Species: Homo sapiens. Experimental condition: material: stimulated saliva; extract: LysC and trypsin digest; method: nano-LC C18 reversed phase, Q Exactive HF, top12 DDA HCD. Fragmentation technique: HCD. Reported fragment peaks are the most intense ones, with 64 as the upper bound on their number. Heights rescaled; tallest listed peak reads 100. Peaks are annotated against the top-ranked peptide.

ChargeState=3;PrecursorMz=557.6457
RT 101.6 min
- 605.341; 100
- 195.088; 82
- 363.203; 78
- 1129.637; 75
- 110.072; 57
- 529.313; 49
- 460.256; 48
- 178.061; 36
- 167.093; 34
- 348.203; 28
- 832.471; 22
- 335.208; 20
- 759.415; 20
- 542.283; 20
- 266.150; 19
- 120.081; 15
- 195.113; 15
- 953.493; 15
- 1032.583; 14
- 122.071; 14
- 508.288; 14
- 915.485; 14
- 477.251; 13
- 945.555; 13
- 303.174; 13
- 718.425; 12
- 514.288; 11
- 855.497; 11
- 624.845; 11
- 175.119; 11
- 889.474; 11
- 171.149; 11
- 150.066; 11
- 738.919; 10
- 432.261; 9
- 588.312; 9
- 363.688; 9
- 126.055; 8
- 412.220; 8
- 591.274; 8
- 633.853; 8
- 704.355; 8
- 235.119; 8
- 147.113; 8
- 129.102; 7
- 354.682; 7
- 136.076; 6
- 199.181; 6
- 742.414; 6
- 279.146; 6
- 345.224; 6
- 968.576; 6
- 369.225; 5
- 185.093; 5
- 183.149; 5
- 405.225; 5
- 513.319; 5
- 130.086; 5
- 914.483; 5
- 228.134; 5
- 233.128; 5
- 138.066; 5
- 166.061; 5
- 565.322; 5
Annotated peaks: 605.341 (y5), 195.088 (b2), 1129.637 (y10), 110.072 (immonium H), 167.093 (a2), 348.203 (int(HPL)), 832.471 (y7), 542.283 (b5), 953.493 (b9), 1032.583 (y9), 508.288 (y4), 477.251 (b9^2), 945.555 (y8), 303.174 (y5^2), 718.425 (y6), 514.288 (a5), 624.845 (y11-H2O^2), 175.119 (y1), 738.919 (y13^2), 588.312 (y5-NH3), 363.688 (b7^2), 412.220 (int(PSLN)), 633.853 (y11^2), 235.119 (int(HP)), 354.682 (b7-H2O^2), 136.076 (immonium Y), 345.224 (y3), 185.093 (int(PS)), 405.225 (b4), 228.134 (int(LN)), 565.322 (y10^2)
Top candidate: GHPLHPSLNIPYGIR (0.99)
Theoretical neutral mass: 1669.9053 Da | Protein match: Proline-rich protein 27 (PRR27, Q6MZM9) | Location: 31-45 | Taxon: Homo sapiens | Measured neutral mass: 1669.915 Da